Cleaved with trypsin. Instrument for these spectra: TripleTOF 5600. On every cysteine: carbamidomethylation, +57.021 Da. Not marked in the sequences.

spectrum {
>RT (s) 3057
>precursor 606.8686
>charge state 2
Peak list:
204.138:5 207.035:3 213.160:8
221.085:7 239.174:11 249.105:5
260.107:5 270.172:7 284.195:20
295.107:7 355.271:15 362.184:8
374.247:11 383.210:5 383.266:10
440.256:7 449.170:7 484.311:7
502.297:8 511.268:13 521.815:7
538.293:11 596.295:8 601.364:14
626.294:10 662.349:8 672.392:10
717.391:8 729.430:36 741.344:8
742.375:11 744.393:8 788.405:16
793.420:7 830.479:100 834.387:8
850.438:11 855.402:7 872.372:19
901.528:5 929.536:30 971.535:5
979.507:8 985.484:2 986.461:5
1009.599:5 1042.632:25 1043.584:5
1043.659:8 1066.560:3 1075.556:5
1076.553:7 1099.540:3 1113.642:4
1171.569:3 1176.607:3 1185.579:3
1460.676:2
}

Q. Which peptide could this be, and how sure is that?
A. VALVTGAVQGLGK
Certainty: confident, 99%
Runners-up: none found

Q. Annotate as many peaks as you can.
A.
* 204.14 = y2
* 213.16 = int LV
* 284.20 = b3
* 355.27 = a4
* 383.27 = b4
* 484.31 = b5
* 502.30 = y5
* 521.82 = y11++
* 601.36 = y6
* 672.39 = y7
* 729.43 = y8
* 830.48 = y9
* 929.54 = y10
* 1009.60 = b11
* 1042.63 = y11
* 1113.64 = y12